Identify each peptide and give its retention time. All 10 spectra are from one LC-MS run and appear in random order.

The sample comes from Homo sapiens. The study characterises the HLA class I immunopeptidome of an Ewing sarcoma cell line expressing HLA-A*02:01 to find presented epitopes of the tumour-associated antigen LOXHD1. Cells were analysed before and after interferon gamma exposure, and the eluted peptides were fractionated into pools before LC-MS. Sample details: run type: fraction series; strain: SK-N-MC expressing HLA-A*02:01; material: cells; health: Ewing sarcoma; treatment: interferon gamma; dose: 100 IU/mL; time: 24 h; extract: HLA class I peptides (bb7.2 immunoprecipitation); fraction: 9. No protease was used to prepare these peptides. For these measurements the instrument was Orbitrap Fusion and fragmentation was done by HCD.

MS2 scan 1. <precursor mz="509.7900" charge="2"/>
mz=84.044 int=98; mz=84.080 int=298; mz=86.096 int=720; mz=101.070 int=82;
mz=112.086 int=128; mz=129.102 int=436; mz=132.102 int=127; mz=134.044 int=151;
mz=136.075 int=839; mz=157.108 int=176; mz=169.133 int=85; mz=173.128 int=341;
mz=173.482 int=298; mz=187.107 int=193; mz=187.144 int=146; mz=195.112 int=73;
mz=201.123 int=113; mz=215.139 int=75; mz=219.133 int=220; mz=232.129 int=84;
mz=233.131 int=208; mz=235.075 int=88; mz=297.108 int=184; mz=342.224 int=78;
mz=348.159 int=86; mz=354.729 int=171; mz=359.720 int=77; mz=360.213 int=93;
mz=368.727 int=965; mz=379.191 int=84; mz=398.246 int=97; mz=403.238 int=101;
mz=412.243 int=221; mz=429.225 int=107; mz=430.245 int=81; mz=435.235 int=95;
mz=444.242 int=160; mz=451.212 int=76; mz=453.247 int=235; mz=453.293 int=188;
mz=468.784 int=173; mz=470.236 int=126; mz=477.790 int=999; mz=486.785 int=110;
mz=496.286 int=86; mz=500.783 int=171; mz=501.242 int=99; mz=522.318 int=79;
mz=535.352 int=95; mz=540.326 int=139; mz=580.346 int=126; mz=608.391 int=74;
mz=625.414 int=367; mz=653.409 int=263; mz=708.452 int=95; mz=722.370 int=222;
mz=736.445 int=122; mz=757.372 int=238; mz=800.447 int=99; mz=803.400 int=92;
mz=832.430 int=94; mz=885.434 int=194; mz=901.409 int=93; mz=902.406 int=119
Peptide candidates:
#1 RPAKSLM[+15.9949]SI (confidence 99%)
Fragment ions: 84.080 is imm. K-NH3, 86.096 is imm. L/I, 112.086 is imm. R-NH3, 132.102 is y(1), 201.123 is y(2)-H2O, 219.133 is y(2), 348.159 is y(3)-H2O, 435.235 is b(8)-H2O++, 444.242 is b(8)++, 453.293 is b(4), 477.790 is precursor-CH4SO++, 500.783 is precursor-H2O++, 522.318 is b(5)-H2O, 540.326 is b(5), 625.414 is a(6), 653.409 is b(6), 736.445 is b(7)-CH4SO, 800.447 is b(7)
Retention time: 28.2 min

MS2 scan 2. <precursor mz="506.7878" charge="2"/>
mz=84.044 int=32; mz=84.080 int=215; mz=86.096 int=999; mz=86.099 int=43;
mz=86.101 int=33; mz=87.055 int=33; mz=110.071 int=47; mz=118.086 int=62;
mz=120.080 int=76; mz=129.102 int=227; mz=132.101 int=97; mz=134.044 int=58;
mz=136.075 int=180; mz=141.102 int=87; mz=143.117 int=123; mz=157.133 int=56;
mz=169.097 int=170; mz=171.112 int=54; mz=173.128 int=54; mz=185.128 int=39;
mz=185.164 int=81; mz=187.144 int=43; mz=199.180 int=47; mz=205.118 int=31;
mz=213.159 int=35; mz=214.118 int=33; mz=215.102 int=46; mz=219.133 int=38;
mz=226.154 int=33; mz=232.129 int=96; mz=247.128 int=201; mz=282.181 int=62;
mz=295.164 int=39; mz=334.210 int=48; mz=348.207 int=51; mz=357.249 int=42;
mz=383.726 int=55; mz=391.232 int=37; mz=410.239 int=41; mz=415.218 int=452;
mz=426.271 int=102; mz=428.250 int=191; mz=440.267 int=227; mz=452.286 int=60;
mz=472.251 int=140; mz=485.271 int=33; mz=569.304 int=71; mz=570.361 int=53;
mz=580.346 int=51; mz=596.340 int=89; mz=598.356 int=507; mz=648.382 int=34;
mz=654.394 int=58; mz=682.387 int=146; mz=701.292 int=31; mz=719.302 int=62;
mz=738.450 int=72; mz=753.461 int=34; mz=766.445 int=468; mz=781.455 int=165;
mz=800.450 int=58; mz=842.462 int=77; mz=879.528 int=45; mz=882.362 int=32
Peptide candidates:
#1 GLKEGIPALD (confidence 99%)
Fragment ions: 84.044 is imm. E-H2O, 84.080 is imm. K-NH3, 86.096 is imm. L/I, 134.044 is y(1), 141.102 is int. PA-CO, 143.117 is a(2), 157.133 is int. AL-CO, 169.097 is int. PA, 171.112 is b(2), 185.128 is int. AL, 247.128 is y(2), 282.181 is b(3)-NH3, 348.207 is b(7)++, 383.726 is b(8)++, 410.239 is b(4)-H2O, 415.218 is y(4), 428.250 is b(4), 440.267 is b(9)++, 485.271 is b(5), 570.361 is a(6), 580.346 is b(6)-H2O, 598.356 is b(6), 738.450 is a(8), 766.445 is b(8), 842.462 is y(8), 879.528 is b(9)
Retention time: 59.0 min

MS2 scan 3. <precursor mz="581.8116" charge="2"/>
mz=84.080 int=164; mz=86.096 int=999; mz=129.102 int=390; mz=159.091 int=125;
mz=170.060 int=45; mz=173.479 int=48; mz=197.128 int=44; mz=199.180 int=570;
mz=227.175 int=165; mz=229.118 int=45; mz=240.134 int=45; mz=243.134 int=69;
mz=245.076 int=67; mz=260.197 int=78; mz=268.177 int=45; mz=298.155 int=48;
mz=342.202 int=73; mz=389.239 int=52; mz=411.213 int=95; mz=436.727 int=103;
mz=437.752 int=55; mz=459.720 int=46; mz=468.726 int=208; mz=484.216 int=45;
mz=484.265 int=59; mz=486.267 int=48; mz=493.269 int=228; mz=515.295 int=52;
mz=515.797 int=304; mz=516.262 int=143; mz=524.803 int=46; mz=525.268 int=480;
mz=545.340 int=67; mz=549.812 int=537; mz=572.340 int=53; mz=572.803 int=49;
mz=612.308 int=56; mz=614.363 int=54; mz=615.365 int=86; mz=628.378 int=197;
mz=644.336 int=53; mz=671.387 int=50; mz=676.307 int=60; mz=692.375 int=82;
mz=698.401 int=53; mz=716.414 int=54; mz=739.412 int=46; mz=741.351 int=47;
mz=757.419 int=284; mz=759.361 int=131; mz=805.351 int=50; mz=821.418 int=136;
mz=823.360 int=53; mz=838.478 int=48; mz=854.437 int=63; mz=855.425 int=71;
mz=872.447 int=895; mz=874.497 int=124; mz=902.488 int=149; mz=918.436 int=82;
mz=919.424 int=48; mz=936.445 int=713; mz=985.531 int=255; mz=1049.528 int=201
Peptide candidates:
#1 ILDEM[+15.9949]RKEL (confidence 99%)
Fragment ions: 84.080 is imm. K-NH3, 86.096 is imm. L/I, 199.180 is a(2), 227.175 is b(2), 229.118 is int. LD, 243.134 is y(2)-H2O, 245.076 is int. DE, 342.202 is b(3), 389.239 is y(3), 411.213 is y(6)++, 436.727 is y(7)-CH4SO++, 459.720 is y(7)-H2O++, 468.726 is y(7)++, 493.269 is y(8)-CH4SO++, 516.262 is b(8)++, 525.268 is y(8)++, 545.340 is y(4), 549.812 is precursor-CH4SO++, 572.803 is precursor-H2O++, 628.378 is y(5)-CH4SO, 692.375 is y(5), 757.419 is y(6)-CH4SO, 821.418 is y(6), 838.478 is b(7)-CH4SO, 872.447 is y(7)-CH4SO, 918.436 is y(7)-H2O, 919.424 is y(7)-NH3, 936.445 is y(7), 985.531 is y(8)-CH4SO, 1049.528 is y(8)
Retention time: 33.9 min

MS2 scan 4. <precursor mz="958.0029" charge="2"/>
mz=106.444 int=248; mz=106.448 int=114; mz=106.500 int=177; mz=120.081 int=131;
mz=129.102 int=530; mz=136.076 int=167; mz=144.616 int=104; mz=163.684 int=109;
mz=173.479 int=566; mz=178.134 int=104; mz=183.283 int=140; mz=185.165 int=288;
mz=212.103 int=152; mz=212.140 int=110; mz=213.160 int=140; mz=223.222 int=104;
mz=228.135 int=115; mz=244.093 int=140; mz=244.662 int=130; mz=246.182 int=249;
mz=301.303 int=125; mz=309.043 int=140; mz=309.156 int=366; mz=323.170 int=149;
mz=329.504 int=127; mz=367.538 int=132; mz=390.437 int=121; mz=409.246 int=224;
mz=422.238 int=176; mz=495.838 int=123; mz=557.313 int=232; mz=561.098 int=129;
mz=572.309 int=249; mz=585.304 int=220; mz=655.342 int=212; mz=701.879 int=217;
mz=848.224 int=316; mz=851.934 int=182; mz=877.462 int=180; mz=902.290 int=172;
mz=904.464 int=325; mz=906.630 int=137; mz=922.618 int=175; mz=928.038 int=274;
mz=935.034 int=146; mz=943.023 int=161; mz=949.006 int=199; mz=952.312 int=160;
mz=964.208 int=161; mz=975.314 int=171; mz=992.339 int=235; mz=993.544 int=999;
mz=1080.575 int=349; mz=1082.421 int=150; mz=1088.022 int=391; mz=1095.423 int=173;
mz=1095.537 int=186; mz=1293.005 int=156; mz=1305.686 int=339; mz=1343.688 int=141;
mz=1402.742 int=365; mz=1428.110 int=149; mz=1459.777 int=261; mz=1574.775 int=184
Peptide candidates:
#1 IVQDGPPQSPPNIYYKV (confidence 99%)
Fragment ions: 136.076 is imm. Y, 185.165 is a(2), 213.160 is b(2), 246.182 is y(2), 309.156 is int. PPN, 323.170 is int. PPQ, 409.246 is y(3), 422.238 is int. PPNI, 572.309 is y(4), 585.304 is int. PPNIY, 701.879 is y(12)++, 851.934 is y(15)++, 904.464 is b(9)-H2O, 949.006 is precursor-H2O++, 993.544 is y(8), 1080.575 is y(9), 1305.686 is y(11), 1343.688 is b(13), 1402.742 is y(12), 1459.777 is y(13), 1574.775 is y(14)
Retention time: 64.7 min

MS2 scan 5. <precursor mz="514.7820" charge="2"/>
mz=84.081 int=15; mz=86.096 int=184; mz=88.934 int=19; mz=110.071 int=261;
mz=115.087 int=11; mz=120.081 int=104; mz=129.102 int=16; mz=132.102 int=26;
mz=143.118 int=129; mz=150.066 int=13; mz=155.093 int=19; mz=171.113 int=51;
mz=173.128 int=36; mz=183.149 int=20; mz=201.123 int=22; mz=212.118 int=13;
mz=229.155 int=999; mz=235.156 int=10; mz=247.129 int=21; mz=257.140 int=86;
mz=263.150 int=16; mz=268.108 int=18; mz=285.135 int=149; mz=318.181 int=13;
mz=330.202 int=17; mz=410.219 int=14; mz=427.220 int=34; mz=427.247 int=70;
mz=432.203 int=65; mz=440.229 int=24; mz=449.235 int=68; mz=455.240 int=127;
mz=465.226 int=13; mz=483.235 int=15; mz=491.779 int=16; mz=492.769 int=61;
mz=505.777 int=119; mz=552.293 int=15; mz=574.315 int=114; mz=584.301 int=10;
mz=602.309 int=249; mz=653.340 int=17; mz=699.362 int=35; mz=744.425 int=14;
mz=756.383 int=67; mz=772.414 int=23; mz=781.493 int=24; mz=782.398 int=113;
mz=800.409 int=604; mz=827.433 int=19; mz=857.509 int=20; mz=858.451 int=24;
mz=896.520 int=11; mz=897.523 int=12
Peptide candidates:
#1 GLFHFPTPL (confidence 99%)
Fragment ions: 86.096 is imm. L/I, 110.071 is imm. H, 120.081 is imm. F, 132.102 is y(1), 143.118 is a(2), 171.113 is b(2), 229.155 is y(2), 257.140 is int. FH-CO, 285.135 is int. FH, 318.181 is b(3), 330.202 is y(3), 427.247 is a(4), 432.203 is int. FHF, 440.229 is b(8)-H2O++, 449.235 is b(8)++, 455.240 is b(4), 483.235 is int. HFPT, 505.777 is precursor-H2O++, 574.315 is a(5), 584.301 is b(5)-H2O, 602.309 is b(5), 699.362 is b(6), 772.414 is a(7), 782.398 is b(7)-H2O, 800.409 is b(7), 858.451 is y(7)
Retention time: 91.4 min

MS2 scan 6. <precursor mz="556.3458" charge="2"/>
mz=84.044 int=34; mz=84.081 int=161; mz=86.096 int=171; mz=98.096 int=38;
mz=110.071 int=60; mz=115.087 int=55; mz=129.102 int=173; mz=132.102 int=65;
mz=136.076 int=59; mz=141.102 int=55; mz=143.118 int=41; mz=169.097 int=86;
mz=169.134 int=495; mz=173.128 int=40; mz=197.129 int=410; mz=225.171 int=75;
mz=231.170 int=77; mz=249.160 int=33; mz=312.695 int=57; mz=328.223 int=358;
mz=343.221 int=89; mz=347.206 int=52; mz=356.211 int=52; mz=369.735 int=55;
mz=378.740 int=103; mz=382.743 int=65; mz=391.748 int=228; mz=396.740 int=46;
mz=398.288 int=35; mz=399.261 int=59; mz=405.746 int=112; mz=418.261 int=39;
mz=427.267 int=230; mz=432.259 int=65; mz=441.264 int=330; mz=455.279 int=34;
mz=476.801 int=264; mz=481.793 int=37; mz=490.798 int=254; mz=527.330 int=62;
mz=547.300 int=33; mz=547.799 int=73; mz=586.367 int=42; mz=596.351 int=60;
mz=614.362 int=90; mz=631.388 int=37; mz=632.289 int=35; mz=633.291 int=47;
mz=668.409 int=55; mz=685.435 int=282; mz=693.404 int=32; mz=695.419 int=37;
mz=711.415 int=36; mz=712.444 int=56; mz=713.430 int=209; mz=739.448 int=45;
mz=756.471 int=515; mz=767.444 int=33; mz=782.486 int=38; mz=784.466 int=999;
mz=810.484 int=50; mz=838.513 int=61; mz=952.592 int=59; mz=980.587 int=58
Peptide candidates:
#1 RLKESVAPVL (confidence 99%)
Fragment ions: 84.044 is imm. E-H2O, 84.081 is imm. K-NH3, 86.096 is imm. L/I, 132.102 is y(1), 231.170 is y(2), 328.223 is y(3), 398.288 is b(3), 399.261 is y(4), 432.259 is b(8)-H2O++, 441.264 is b(8)++, 481.793 is b(9)-H2O++, 490.798 is b(9)++, 527.330 is b(4), 586.367 is a(5), 596.351 is b(5)-H2O, 614.362 is b(5), 685.435 is a(6), 695.419 is b(6)-H2O, 713.430 is b(6), 756.471 is a(7), 767.444 is b(7)-NH3, 784.466 is b(7), 952.592 is a(9), 980.587 is b(9)
Retention time: 46.2 min

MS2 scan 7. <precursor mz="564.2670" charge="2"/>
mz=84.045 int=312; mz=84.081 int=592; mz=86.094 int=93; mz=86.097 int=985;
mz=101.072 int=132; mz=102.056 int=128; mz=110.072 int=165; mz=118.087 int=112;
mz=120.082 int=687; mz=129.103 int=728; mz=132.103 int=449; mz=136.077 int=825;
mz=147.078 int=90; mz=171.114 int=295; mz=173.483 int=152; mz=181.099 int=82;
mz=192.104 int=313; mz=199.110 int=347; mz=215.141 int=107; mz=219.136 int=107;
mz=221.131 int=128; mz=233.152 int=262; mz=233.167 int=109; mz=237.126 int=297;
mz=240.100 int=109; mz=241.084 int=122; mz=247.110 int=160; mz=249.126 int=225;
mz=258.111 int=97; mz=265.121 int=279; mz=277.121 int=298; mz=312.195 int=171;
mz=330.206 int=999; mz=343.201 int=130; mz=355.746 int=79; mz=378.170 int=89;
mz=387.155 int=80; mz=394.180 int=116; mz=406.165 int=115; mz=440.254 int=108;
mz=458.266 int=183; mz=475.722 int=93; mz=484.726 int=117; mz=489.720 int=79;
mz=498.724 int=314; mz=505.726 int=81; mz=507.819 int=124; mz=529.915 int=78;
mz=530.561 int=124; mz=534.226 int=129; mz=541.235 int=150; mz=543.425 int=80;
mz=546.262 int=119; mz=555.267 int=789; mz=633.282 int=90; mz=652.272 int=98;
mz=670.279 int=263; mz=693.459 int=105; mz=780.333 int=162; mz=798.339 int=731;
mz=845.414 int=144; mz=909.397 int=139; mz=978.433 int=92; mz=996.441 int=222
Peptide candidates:
#1 YTFEEQPTL (confidence 99%)
Fragment ions: 84.045 is imm. E-H2O, 86.097 is imm. L/I, 101.072 is imm. Q, 102.056 is imm. E, 120.082 is imm. F, 132.103 is y(1), 136.077 is imm. Y, 171.114 is int. PT-CO, 181.099 is int. PT-H2O, 199.110 is int. PT, 215.141 is y(2)-H2O, 221.131 is int. TF-CO, 233.152 is y(2), 237.126 is a(2), 240.100 is int. EQ-H2O, 247.110 is b(2)-H2O, 249.126 is int. TF, 258.111 is int. EQ, 265.121 is b(2), 277.121 is int. FE, 312.195 is y(3)-H2O, 330.206 is y(3), 378.170 is int. TFE, 387.155 is int. EEQ, 394.180 is b(3)-H2O, 406.165 is int. FEE, 440.254 is y(4)-H2O, 458.266 is y(4), 534.226 is int. FEEQ, 541.235 is b(4), 555.267 is precursor-H2O++, 652.272 is b(5)-H2O, 670.279 is b(5), 780.333 is b(6)-H2O, 798.339 is b(6), 845.414 is y(7)-H2O, 978.433 is b(8)-H2O, 996.441 is b(8)
Retention time: 73.4 min

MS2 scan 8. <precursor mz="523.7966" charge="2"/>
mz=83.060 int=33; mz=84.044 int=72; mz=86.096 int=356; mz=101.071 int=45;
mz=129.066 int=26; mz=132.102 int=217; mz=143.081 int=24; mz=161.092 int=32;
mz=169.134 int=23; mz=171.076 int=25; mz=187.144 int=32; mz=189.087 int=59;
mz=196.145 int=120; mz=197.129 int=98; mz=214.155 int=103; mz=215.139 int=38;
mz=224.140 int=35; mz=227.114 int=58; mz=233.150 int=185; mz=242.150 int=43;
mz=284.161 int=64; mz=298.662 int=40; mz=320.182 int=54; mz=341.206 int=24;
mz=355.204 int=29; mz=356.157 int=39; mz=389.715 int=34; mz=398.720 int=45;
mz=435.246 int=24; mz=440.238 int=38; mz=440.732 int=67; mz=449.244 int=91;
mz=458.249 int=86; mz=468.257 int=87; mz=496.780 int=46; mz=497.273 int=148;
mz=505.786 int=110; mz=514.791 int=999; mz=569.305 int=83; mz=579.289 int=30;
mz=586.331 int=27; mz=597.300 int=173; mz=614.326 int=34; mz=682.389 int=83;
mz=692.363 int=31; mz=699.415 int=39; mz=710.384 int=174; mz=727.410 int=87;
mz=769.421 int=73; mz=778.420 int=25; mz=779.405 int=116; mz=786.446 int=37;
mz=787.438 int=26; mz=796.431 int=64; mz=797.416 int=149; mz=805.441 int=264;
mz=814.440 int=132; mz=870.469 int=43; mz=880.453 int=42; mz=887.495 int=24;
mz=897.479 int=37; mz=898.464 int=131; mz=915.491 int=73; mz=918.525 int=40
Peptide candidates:
#1 QLSRELSTL (confidence 99%)
Fragment ions: 84.044 is imm. E-H2O, 86.096 is imm. L/I, 101.071 is a(1), 132.102 is y(1), 161.092 is int. ST-CO, 171.076 is int. ST-H2O, 189.087 is int. ST, 214.155 is a(2), 215.139 is y(2)-H2O, 224.140 is b(2)-H2O, 233.150 is y(2), 242.150 is b(2), 298.662 is b(5)-H2O++, 320.182 is y(3), 355.204 is b(6)-H2O++, 398.720 is b(7)-H2O++, 449.244 is b(8)-H2O++, 458.249 is b(8)++, 468.257 is b(4)-NH3, 514.791 is precursor-H2O++, 586.331 is a(5), 597.300 is b(5)-NH3, 614.326 is b(5), 699.415 is a(6), 710.384 is b(6)-NH3, 727.410 is b(6), 786.446 is a(7), 787.438 is y(7)-H2O, 796.431 is b(7)-H2O, 797.416 is b(7)-NH3, 805.441 is y(7), 814.440 is b(7), 887.495 is a(8), 897.479 is b(8)-H2O, 898.464 is b(8)-NH3, 915.491 is b(8), 918.525 is y(8)
Retention time: 51.9 min

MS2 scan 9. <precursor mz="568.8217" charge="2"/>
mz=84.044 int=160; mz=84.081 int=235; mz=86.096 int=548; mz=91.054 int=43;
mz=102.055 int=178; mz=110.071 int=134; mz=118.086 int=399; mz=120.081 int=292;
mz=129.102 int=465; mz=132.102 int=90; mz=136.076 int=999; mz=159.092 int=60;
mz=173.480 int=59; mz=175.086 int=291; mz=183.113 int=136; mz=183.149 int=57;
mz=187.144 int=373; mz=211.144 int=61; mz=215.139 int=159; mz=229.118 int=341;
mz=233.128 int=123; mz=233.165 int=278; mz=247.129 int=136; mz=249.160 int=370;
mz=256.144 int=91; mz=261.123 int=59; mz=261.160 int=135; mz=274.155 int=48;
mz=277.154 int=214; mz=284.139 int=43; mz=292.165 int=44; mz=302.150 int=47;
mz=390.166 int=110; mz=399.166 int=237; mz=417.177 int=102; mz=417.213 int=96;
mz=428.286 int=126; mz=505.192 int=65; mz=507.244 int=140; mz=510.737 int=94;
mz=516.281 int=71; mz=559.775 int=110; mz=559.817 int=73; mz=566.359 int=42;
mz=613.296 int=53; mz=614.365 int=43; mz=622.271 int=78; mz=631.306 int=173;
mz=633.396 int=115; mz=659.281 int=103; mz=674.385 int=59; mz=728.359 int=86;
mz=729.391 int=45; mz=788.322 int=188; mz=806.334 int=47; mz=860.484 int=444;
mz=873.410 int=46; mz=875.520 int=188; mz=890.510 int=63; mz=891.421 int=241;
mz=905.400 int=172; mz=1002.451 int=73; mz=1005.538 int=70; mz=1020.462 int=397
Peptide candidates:
#1 YLSVKIWDL (confidence 99%)
Fragment ions: 84.081 is imm. K-NH3, 86.096 is imm. L/I, 132.102 is y(1), 136.076 is imm. Y, 159.092 is imm. W, 229.118 is y(2)-H2O, 247.129 is y(2), 249.160 is a(2), 277.154 is b(2), 428.286 is int. LSVK, 559.817 is precursor-H2O++, 674.385 is y(5), 860.484 is y(7), 890.510 is b(7), 1005.538 is b(8)
Retention time: 91.3 min

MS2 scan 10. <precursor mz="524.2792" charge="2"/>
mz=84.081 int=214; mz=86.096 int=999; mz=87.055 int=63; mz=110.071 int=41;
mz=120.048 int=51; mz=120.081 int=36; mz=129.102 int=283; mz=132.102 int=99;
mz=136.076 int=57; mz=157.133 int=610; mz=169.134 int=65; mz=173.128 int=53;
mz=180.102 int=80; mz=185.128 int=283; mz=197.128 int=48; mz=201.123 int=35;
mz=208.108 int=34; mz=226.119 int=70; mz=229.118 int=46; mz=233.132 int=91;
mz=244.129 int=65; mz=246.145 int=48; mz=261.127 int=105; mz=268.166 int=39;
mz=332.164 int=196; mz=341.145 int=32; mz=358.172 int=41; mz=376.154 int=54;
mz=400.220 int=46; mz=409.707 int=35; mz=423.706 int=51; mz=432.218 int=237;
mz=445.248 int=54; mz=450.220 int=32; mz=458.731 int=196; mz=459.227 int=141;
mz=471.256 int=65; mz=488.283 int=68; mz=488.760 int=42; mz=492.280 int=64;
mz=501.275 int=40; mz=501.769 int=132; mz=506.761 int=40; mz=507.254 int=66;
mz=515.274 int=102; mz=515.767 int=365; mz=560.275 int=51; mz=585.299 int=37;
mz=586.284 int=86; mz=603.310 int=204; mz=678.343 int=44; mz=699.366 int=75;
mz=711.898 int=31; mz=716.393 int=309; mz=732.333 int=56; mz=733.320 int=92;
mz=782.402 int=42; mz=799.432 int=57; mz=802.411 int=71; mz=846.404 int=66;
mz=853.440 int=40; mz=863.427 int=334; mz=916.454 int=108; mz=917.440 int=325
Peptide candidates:
#1 ALM[+15.9949]LDKNNL (confidence 99%)
Fragment ions: 84.081 is imm. K-NH3, 86.096 is imm. L/I, 87.055 is imm. N, 132.102 is y(1), 157.133 is a(2), 185.128 is b(2), 229.118 is y(2)-NH3, 233.132 is int. LM[+15.9949]-CO, 244.129 is int. DK, 246.145 is y(2), 261.127 is int. LM[+15.9949], 268.166 is b(3)-CH4SO, 332.164 is b(3), 358.172 is int. DKN, 376.154 is int. M[+15.9949]LD, 400.220 is y(7)-CH4SO++, 423.706 is y(7)-NH3++, 432.218 is y(7)++, 445.248 is b(4), 450.220 is b(8)-NH3++, 458.731 is b(8)++, 471.256 is y(4)-NH3, 488.283 is y(4), 488.760 is y(8)++, 492.280 is precursor-CH4SO++, 515.274 is precursor-H2O++, 515.767 is precursor-NH3++, 560.275 is b(5), 585.299 is y(5)-H2O, 586.284 is y(5)-NH3, 603.310 is y(5), 699.366 is y(6)-NH3, 716.393 is y(6), 799.432 is y(7)-CH4SO, 802.411 is b(7), 846.404 is y(7)-NH3, 863.427 is y(7), 916.454 is b(8)
Retention time: 48.8 min